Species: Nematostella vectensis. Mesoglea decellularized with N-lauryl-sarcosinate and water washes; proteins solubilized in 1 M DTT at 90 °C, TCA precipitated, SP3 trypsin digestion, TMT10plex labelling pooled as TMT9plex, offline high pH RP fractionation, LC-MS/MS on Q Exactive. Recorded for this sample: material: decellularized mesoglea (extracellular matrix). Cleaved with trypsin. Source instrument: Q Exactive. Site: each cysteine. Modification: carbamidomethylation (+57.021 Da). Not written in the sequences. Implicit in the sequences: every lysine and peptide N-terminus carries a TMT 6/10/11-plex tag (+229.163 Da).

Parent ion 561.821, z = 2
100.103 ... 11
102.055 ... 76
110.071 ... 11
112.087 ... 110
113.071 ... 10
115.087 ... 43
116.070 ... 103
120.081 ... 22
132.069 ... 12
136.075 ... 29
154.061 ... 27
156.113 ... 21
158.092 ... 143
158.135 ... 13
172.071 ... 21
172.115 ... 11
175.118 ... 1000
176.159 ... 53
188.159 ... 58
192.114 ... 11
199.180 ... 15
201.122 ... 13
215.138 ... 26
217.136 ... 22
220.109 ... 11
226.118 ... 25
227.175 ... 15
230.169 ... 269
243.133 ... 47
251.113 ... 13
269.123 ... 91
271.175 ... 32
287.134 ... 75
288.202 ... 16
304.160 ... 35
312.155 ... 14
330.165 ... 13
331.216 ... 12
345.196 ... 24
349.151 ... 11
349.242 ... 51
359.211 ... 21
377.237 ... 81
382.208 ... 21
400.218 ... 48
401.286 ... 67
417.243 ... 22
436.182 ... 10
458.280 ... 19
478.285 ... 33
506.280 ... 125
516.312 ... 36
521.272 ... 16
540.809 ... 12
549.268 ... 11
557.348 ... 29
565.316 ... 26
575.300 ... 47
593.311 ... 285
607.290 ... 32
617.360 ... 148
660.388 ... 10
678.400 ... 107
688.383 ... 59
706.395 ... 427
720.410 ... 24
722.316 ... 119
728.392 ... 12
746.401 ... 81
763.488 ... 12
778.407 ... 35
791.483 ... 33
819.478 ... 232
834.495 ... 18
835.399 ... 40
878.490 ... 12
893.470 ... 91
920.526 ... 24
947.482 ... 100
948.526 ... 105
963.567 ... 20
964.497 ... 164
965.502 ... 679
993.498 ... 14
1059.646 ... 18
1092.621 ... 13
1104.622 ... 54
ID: FESLLER, probability 98%
Mods: only the fixed ones; Chemical formula: C48[13C]4H84N11[15N]O15; Calculated monoisotopic mass: 1121.6284 Da; Bonds covered: 6 of 6; Observed mass: 1121.627 Da
Fragment ions: {"175.118": "y1", "304.160": "y2", "417.243": "y3", "617.360": "y5", "746.401": "y6", "377.237": "b1", "506.280": "b2", "593.311": "b3", "706.395": "b4", "819.478": "b5", "948.526": "b6", "158.092": "y1-NH3", "287.134": "y2-NH3", "400.218": "y3-NH3", "728.392": "y6-H2O", "575.300": "b3-H2O", "688.383": "b4-H2O", "349.242": "a1", "478.285": "a2", "565.316": "a3", "678.400": "a4", "791.483": "a5", "920.526": "a6", "199.180": "LL-CO internal", "201.122": "SL internal", "215.138": "LE-CO internal", "227.175": "LL internal", "243.133": "LE internal", "312.155": "ESL-H2O internal", "330.165": "ESL internal", "102.055": "Imm-E", "112.087": "Imm-R-NH3", "120.081": "Imm-F", "230.169": "whole tag"}